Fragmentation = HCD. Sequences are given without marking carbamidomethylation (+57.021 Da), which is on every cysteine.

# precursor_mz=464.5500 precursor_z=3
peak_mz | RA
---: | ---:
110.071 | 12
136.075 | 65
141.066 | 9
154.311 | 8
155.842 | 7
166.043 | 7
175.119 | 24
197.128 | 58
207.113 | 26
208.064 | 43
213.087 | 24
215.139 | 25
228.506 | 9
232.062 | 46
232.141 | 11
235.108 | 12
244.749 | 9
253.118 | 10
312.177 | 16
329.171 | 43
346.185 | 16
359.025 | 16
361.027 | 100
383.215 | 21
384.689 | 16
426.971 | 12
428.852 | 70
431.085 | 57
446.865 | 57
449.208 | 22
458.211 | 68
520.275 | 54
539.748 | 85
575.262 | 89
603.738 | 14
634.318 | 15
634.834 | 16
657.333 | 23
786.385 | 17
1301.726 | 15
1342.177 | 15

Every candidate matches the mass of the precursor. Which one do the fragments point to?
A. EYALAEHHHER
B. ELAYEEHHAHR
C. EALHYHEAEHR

Result: B, ELAYEEHHAHR. The number of matched b and y ions is 2 for A, 10 for B and 3 for C.

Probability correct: 0.90
Ions assigned:
- 110.071: immonium H
- 136.075: immonium Y
- 175.119: y1
- 207.113: int(AY-CO)
- 215.139: a2
- 235.108: int(AY)
- 312.177: y2
- 329.171: y5++
- 383.215: y3
- 384.689: y6-H2O++
- 449.208: y7-H2O++
- 458.211: y7++
- 520.275: y4
- 539.748: y8++
- 575.262: y9++
- 657.333: y5
- 786.385: y6